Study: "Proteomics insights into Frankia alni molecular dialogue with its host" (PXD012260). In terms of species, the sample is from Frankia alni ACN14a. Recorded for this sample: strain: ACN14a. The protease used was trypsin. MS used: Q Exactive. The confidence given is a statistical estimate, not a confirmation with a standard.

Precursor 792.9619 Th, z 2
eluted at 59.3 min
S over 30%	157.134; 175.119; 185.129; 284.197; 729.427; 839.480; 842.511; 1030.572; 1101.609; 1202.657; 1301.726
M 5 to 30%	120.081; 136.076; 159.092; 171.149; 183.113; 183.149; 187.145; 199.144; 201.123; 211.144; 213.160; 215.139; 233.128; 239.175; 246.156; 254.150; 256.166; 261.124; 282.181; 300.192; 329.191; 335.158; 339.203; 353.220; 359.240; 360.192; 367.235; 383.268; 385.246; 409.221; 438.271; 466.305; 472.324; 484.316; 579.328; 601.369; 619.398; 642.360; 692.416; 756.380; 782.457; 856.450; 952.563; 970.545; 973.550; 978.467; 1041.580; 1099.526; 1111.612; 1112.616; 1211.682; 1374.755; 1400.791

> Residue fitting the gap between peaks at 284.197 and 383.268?
Gap: 99.071 | Match: valine (V) | Residue mass: 99.068

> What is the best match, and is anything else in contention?
ALVVTAGMIQEILAR
Estimated probability: 0.99
Could also be: n/a

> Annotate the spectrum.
{"y9": 1030.572, "b2": 185.129, "y11": 1202.657, "b3": 284.197, "y10": 1101.609, "y1": 175.119, "a2": 157.134, "y12": 1301.726, "y7": 842.511, "y6": 729.427, "y8": 973.550, "y3": 359.240, "y2": 246.156, "int(VV-CO)": 171.149, "int(VT)": 201.123, "y4": 472.324, "int(VV)": 199.144, "y5": 601.369, "int(VVT-H2O)": 282.181, "b4": 383.268, "int(LV)": 213.160, "y12-H2O²⁺": 642.360, "int(VVT)": 300.192, "int(VT-H2O)": 183.113, "y13": 1400.791, "b5": 484.316, "b5-H2O": 466.305}

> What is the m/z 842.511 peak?
The peak at m/z 842.511 is assigned to y7, which represents the last 7 residues (IQEILAR), charge 1+.

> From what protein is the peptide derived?
Transcriptional regulator (GntR-family) (FRAAL4852, Q0RG96), residues 179 to 193.